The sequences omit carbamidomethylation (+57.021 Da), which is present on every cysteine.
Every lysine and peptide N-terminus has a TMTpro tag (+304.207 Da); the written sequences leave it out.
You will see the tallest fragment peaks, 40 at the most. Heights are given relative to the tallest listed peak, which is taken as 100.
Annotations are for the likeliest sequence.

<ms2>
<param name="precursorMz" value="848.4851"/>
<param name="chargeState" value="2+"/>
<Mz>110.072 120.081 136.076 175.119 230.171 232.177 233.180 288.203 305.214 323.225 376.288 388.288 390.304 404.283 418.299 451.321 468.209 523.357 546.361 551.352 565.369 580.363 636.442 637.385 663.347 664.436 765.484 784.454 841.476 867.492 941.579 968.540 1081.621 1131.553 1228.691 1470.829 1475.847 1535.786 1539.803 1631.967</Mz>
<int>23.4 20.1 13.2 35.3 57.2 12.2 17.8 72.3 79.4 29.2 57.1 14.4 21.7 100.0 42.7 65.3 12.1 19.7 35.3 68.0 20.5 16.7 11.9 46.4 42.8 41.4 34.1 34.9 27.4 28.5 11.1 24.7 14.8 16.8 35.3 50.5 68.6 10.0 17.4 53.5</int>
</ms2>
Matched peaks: 451.32 is y1+ +K, 580.36 is y2+ +E, 637.39 is y3+ +G, 784.45 is y4+ +F, 404.28 is b1+ +V, 551.35 is b2+ +F, 664.44 is b3+ +L, 765.48 is b4+ +T, 867.49 is y5-CH4SO+, 968.54 is y6-CH4SO+, 1081.62 is y7-CH4SO+, 1228.69 is y8-CH4SO+, 376.29 is a1+, 523.36 is a2+, 636.44 is a3+, 120.08 is F immonium, 305.21 is whole tag
Possible sequences:
1) VFLTM[+15.9949]FGEK [0.99]
Molecular formula: C67[13C]14H128N12[15N]4O20S | Error: -0.4 ppm | Matched intensity: 50% | Bonds covered: 8 of 8 | Measured neutral mass: 1694.956 Da | Specificity: one end was not made by the enzyme

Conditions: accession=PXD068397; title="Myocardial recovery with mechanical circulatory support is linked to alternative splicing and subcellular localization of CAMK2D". The material is from Homo sapiens. Proteins were digested with trypsin. Measured on Q Exactive HF-X. Peaks come from MaxQuant's processed lists, in which most multiply charged fragments are given as 1+.